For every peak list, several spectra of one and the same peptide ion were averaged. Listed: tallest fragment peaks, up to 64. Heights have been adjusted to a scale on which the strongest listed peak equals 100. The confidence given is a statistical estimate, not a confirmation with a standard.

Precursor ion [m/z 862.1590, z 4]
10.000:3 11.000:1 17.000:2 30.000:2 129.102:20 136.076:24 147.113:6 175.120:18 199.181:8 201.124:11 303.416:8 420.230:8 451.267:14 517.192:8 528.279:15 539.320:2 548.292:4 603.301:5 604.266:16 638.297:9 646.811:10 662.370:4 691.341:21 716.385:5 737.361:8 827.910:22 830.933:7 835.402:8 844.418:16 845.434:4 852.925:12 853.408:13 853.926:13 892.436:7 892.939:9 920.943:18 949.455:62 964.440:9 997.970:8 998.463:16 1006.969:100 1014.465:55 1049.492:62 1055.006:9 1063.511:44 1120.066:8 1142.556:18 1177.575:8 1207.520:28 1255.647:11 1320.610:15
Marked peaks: 175.120: y1 +R; 451.267: y3 +IY; 737.361: y6 +GND; 1014.465: y9 +GGY; 1142.556: y10 +K; 1255.647: y11 +L; 827.910: y15++; 892.436: y16++ +E; 920.943: y17++ +G; 949.455: y18++ +G; 1006.969: y19++ +D; 1063.511: y20++ +L; 1120.066: y21++ +L; 1177.575: y22++ +D; 528.279: b5; 691.341: b6 +Y; 835.402: b8 +GS; 964.440: b9 +E; 1207.520: b12 +GAD; 604.266: b12++; 1320.610: b13 +L; 997.970: y19-H2O++; 998.463: y19-NH3++; 1055.006: y20-NH3++; 136.076: Y immonium; 892.939: y16++ isotope
Interpretation: GNDKLYGSEGADLLDGGEGNDLLKGGYGNDIYR - near certain, 99%
Chemical formula: C147H225N41O55
Intensity explained: 70%
Stretches of unproven order: G1-L5, G7-S8, G10-A11, G19-L22, G25-Y27, G28-D30, I31-Y32

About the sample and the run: The sample derives from Escherichia coli. Fragmentation mode: HCD.